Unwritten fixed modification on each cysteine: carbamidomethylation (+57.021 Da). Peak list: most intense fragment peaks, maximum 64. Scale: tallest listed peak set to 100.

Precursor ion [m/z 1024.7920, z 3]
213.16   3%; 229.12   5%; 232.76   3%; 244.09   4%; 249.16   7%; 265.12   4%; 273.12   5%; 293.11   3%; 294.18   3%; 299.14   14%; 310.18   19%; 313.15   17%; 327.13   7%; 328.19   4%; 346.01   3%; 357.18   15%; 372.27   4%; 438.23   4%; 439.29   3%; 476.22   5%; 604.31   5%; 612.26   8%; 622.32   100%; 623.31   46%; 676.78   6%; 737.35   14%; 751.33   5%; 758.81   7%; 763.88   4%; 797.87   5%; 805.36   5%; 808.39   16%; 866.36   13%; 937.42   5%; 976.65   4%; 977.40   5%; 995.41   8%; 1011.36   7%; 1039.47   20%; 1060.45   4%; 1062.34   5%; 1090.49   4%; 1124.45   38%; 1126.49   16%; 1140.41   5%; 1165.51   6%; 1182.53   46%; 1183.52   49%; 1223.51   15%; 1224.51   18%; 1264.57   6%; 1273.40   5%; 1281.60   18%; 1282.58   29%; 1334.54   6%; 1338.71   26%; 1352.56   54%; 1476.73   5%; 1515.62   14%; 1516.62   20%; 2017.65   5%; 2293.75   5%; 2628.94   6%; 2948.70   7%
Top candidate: VLDM(+15.99)EFDEEVEYYIVGSTEADPSQYK
Reliability: 0.99
Calculated monoisotopic mass: 3071.3481 Da
Intensity explained: 60%
Identified fragments:
213.16  b2
229.12  internal LD
265.12  internal EY-28
293.11  internal EY
299.14  internal YY-28
310.18  y2
313.15  internal PSQ
327.13  internal YY
328.19  b3
438.23  y3
476.22  internal PSQY
604.31  y5-18
622.32  y5
737.35  y6
751.33  b6
808.39  y7
866.36  b7
937.42  y8
977.40  b8-18
995.41  b8
1060.45  b9-64
1124.45  b9
1165.51  y11-17
1182.53  y11
1223.51  b10
1224.51  b10 M+1
1264.57  y12-17
1281.60  y12
1334.54  b11-18
1352.56  b11
1515.62  b12
1516.62  b12 M+1

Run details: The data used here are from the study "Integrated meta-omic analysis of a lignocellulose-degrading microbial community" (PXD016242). Recorded for this sample: organism: SEM1b microbial consortium (Ruminiclostridium thermocellum, Coprothermobacter proteolyticus, Methanothermobacter thermautotrophicus and others); material: cells from culture; medium: spruce cellulose medium; time: 13 h. Digestion enzyme: trypsin. Instrument used: Q Exactive. Fragmentation used: HCD.